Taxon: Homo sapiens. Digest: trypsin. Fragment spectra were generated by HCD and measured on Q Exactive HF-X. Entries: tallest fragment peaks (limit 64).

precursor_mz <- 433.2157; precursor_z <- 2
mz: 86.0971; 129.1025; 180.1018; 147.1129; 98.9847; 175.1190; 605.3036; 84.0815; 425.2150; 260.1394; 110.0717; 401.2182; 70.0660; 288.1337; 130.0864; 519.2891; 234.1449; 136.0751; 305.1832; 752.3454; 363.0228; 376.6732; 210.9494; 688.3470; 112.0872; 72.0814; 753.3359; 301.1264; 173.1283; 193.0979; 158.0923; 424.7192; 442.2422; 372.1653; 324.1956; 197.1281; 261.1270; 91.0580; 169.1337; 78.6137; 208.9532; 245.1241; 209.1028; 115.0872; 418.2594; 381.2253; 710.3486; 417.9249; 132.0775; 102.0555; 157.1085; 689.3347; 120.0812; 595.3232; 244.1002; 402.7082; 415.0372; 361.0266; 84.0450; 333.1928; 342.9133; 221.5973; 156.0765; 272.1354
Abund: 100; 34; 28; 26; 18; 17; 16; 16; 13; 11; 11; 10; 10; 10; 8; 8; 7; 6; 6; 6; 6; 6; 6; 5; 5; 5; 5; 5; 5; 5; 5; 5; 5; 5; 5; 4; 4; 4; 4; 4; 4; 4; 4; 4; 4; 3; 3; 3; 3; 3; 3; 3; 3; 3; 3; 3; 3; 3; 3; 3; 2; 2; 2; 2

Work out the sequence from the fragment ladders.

From precursor m/z 433.2157 and charge 2+, the neutral mass comes to 864.417 Da.

y series, read from the C-terminus, beginning at water plus a proton (19.018):
y1 147.1129: +128.0951 = K
y2 234.1449: +87.0320 = S
y3 305.1832: +71.0383 = A
y4 442.2422: +137.0590 = H
y5 605.3036: +163.0614 = Y
y6 752.3454: +147.0418 = M(+15.99)
From: last y ion; to: whole peptide (MH+); difference: 113.08 = L/I

The sequence assigned to this spectrum is IM(ox)YHASK, and its computed mass is 864.416 Da. The ladders do not distinguish L from I.

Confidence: 99%
Peaks accounted for: Imm-K-NH3 (84.0815), Imm-L/I (86.0971), Imm-H (110.0717), y1-H2O (129.1025), y1-NH3 (130.0864), Imm-Y (136.0751), y1 (147.1129), b2-CH4SO (197.1281), internal HA (209.1028), y2 (234.1449), b2 (261.1270), y3 (305.1832), internal YHA (372.1653), y6^2 (376.6732), parent-CH4SO^2 (401.2182), y4-NH3 (425.2150), y4 (442.2422), y5 (605.3036), y6 (752.3454)